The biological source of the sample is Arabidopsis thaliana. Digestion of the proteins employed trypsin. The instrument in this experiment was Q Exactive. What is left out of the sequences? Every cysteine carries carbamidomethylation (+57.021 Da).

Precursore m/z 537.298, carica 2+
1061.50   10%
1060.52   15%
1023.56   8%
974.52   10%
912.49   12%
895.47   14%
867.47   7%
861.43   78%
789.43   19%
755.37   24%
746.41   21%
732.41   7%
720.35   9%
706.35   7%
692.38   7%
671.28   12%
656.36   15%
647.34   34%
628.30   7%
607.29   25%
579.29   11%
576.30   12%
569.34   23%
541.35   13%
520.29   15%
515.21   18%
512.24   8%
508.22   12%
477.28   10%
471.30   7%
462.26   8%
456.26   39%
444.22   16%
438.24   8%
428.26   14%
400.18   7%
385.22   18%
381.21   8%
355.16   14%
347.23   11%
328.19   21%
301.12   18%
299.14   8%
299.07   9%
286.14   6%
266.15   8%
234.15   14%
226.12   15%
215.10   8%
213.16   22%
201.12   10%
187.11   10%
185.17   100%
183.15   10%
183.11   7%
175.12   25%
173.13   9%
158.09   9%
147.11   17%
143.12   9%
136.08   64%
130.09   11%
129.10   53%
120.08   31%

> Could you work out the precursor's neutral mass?
With 1.00728 as the proton mass, (m/z − 1.00728) × 2 = 1072.581 Da.

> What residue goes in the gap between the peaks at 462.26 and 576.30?
Difference 114.04, in line with asparagine (N) (residue mass 114.04).

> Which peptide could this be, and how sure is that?
VIDVANDISK
Chance of being right: 0.99

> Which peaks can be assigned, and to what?
ion	m/z
y1-H2O	129.10
y1-NH3	130.09
y1	147.11
a2	185.17
b2	213.16
y2	234.15
int DVA	286.14
int AND	301.12
b3	328.19
y3	347.23
int DVAN	400.18
y4	462.26
y5	576.30
y6	647.34
y7	746.41
y8	861.43
y9	974.52

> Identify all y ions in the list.
y1, y2, y3, y4, y5, y6, y7, y8 and y9.

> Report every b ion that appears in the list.
b2 and b3.

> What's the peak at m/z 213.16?
That's b2 at m/z 213.16, in other words the first 2 residues (VI), charge 1+.